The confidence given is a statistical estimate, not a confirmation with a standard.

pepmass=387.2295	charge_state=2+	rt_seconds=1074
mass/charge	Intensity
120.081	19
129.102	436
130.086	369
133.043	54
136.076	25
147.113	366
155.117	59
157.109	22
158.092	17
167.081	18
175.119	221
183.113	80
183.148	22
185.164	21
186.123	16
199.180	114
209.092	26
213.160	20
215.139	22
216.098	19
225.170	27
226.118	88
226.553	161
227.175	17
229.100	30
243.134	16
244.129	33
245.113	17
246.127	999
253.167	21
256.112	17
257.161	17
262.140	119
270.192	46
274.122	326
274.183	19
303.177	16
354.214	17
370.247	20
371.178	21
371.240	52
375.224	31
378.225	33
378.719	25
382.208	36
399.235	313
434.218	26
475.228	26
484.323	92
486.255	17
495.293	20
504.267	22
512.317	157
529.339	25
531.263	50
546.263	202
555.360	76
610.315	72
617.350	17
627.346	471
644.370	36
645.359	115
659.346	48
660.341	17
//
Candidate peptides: {"KGKPTDK": "medium"}
Neutral mass: 772.444 Da
Assignments: 129.102 y1-H2O; 130.086 y1-NH3; 147.113 y1; 186.123 b2; 244.129 y2-H2O; 245.113 y2-NH3; 262.140 y2; 378.225 precursor-H2O++; 378.719 precursor-NH3++; 484.323 a5; 495.293 b5-NH3; 512.317 b5; 610.315 b6-NH3; 627.346 b6; 645.359 y6

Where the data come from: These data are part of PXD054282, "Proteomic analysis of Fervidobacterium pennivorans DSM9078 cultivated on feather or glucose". Organism of origin: Fervidobacterium pennivorans DSM 9078. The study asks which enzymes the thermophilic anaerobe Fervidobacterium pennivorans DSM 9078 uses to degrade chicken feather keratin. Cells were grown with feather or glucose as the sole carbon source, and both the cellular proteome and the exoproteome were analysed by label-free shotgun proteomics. Recorded for this sample: strain: DSM 9078; genome: CP003260. The proteins were cleaved with trypsin. MS/MS acquired on Orbitrap Exploris 480.